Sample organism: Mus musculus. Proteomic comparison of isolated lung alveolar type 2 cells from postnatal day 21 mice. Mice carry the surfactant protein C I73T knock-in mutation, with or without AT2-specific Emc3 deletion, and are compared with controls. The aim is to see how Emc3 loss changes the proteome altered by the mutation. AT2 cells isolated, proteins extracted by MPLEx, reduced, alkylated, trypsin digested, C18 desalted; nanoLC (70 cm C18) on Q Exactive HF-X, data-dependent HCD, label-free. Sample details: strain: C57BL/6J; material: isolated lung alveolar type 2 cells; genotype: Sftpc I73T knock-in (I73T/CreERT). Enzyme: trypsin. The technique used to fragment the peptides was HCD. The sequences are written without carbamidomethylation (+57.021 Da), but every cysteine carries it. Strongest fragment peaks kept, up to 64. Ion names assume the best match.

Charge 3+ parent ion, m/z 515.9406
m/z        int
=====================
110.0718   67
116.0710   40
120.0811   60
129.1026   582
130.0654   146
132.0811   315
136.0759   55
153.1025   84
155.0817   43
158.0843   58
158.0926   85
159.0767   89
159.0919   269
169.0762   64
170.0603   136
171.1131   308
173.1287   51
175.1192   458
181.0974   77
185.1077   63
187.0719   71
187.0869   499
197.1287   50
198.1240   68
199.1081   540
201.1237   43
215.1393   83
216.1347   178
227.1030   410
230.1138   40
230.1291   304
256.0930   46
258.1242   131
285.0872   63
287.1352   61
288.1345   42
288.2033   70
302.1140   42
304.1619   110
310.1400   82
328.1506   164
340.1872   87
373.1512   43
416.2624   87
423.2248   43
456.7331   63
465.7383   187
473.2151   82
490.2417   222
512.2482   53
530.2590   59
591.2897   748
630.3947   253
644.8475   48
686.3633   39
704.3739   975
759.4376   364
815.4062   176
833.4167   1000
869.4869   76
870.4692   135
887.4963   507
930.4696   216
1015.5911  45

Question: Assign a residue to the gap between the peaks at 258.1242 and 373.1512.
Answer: It works out to 115.0270, which fits aspartate (D) (residue mass 115.0269).

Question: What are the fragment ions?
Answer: y1 at 175.1192, y2 at 288.2033, y3 at 416.2624, y5 at 630.3947, y6 at 759.4376, y7 at 887.4963, y8 at 1015.5911, y11²⁺ at 644.8475, b2 at 258.1242, b3 at 373.1512, y1-NH3 at 158.0926, y7-H2O at 869.4869, y7-NH3 at 870.4692, a2 at 230.1291, immonium W at 159.0919

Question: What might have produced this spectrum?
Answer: AWDASKQELTQLR, probability 0.99
Another precursor seems to contribute: TPELTWER (2+, m/z 516.26): b2 at 199.1081, y2 at 304.1619, b3 at 328.1506, y3 at 490.2417, y4 at 591.2897, y5 at 704.3739, y6 at 833.4167, y7 at 930.4696